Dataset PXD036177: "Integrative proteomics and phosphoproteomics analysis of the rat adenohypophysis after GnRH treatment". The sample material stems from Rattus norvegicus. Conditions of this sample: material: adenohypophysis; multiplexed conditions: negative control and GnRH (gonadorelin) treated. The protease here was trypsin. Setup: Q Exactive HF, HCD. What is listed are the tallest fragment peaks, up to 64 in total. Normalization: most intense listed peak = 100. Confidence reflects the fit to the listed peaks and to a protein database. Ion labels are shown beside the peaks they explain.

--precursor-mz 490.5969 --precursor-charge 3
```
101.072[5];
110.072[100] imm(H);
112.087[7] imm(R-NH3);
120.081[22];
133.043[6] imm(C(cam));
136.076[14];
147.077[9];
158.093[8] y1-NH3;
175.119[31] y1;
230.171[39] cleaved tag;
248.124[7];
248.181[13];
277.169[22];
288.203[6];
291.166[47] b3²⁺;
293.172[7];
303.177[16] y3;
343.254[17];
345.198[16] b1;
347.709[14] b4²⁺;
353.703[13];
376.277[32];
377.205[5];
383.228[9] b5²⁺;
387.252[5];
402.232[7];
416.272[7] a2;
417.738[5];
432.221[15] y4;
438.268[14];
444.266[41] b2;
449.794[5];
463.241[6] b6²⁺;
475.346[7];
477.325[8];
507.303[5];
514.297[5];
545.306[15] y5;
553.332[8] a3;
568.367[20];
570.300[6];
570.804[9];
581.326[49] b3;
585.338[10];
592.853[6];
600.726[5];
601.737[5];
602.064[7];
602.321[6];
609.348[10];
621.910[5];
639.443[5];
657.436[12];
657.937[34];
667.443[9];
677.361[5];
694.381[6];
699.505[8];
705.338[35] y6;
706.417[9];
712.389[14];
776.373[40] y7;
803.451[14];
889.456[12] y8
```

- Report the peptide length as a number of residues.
  Length: 11 residues.

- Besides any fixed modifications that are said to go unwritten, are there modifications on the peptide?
  Yes. Modification entry: a TMT 6/10/11-plex tag on the N-terminus and carbamidomethylation on C6.

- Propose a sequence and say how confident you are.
  [TMT6plex]-DVHLAC[Carbamidomethyl]LEGAR
Assignment confidence: high

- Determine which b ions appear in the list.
  b1, b2, b3, b4, b5 and b6.

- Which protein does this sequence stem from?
  C-type lectin domain containing 16A (Clec16a, A0A8I5ZW56), residues 581 to 591.